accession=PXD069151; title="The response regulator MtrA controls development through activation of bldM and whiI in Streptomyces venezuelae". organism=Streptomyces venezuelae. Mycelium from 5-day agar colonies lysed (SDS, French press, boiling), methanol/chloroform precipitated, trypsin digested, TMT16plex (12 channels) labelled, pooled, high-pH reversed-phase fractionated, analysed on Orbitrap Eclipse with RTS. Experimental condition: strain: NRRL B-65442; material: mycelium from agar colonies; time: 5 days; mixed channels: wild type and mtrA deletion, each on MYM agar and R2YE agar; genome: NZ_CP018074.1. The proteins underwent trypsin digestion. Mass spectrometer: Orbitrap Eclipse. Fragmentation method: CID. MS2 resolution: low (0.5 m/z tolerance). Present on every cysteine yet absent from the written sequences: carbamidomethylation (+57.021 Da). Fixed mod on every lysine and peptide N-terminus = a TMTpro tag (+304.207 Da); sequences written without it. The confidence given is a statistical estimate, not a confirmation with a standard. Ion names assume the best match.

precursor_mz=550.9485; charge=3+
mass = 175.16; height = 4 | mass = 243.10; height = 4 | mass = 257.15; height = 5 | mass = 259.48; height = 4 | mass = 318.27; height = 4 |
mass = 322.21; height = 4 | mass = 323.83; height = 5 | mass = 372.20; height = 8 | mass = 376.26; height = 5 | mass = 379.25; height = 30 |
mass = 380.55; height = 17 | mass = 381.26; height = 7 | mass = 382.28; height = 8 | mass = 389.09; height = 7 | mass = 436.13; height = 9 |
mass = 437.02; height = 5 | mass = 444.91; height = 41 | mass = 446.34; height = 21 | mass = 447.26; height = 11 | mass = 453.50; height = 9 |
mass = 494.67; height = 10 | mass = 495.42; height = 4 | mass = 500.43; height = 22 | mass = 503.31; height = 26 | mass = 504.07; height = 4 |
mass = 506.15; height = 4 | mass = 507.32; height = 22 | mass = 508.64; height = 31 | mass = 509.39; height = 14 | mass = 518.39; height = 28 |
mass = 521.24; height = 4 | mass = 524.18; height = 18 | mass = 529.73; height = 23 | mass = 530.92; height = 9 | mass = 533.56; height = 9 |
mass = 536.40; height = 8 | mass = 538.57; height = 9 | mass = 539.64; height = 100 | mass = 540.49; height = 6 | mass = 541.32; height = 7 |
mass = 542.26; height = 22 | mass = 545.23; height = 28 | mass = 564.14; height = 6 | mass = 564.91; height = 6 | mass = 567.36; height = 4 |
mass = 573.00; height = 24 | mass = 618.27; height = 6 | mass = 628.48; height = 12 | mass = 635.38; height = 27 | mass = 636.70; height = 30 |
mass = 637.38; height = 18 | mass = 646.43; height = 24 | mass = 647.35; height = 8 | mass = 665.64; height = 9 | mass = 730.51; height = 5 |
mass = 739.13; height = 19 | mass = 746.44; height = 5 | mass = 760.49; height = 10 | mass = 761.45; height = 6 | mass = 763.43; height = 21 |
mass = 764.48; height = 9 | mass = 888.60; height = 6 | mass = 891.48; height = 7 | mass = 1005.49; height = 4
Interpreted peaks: 175.16 = y1+; 318.27 = y5++; 322.21 = y2+; 376.26 = b1+; 379.25 = y3+; 382.28 = y6++; 444.91 = b6++; 446.34 = y7++; 503.31 = y8++; 507.32 = y4+; 508.64 = b7++; 518.39 = b3+; 545.23 = prec-H2O+++; 567.36 = y9++; 573.00 = b8++; 628.48 = b4-H2O+; 635.38 = y5+; 636.70 = b9++; 646.43 = b4+; 647.35 = b4+ iso1; 665.64 = b10++; 739.13 = b11++; 760.49 = b5+; 761.45 = b5+ iso1; 763.43 = y6+; 764.48 = y6+ iso1; 888.60 = b6+; 891.48 = y7+; 1005.49 = y8+
Assignment: AAAQNQQQQGM(ox)R 0.99
Elemental formula: C59[13C]7H112N22[15N]2O23S | Calculated mass: 1649.8228 Da | Explained intensity: 54% | Bond coverage: 10 of 11 | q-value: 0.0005 | Order not fixed by the main ion series: none